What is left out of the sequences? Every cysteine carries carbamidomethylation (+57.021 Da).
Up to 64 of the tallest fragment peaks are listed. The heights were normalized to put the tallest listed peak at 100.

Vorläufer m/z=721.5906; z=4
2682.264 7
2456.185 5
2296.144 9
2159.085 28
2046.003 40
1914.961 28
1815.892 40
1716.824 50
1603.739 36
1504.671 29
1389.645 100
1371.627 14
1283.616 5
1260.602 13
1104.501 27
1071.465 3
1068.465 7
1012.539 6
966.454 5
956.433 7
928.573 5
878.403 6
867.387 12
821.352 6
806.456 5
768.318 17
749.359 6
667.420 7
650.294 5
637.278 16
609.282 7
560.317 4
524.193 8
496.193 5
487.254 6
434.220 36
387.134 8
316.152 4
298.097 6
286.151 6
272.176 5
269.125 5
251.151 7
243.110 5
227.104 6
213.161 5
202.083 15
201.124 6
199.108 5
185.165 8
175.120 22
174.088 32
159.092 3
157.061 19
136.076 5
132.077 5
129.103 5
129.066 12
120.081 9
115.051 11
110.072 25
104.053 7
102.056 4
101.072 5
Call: NSPECHLMVVLVDERPEEVTDMQR
Conf.: firm
Mods: only the fixed ones
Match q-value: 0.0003
Protein: Transcription termination factor Rho (rho, A0ABY3YY75)
Location: 450-473
Taxon: Streptomyces rimosus
Neutral mass: 2882.333 Da
Assigned peaks:
  175.120 y1
  434.220 y3
  650.294 y5
  749.359 y6
  878.403 y7
  1104.501 y9
  1260.602 y10
  1389.645 y11
  1504.671 y12
  1603.739 y13
  1716.824 y14
  1815.892 y15
  1914.961 y16
  2046.003 y17
  2159.085 y18
  2296.144 y19
  2456.185 y20
  2682.264 y22
  202.083 b2
  1068.465 b9
  286.151 y2-NH3
  1371.627 y11-H2O
  174.088 a2
  185.165 VL-CO internal
  199.108 PE-CO internal
  201.124 VT internal
  213.161 VL internal
  227.104 PE internal
  251.151 HL internal
  298.097 CH internal
  316.152 VTD internal
  387.134 PEC internal
  524.193 PECH internal
  637.278 PECHL internal
  768.318 PECHLM internal
  101.072 immonium Q
  102.056 immonium E
  104.053 immonium M
  110.072 immonium H

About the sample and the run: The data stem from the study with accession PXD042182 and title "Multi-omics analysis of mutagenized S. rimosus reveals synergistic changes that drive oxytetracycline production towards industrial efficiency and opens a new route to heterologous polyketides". The sample was sourced from Streptomyces rimosus subsp. rimosus. Recorded for this sample: material: cells. Peptides were produced with trypsin as the protease. The peptides were measured on Q Exactive HF. Note that fragments of known charge are reported as if singly charged.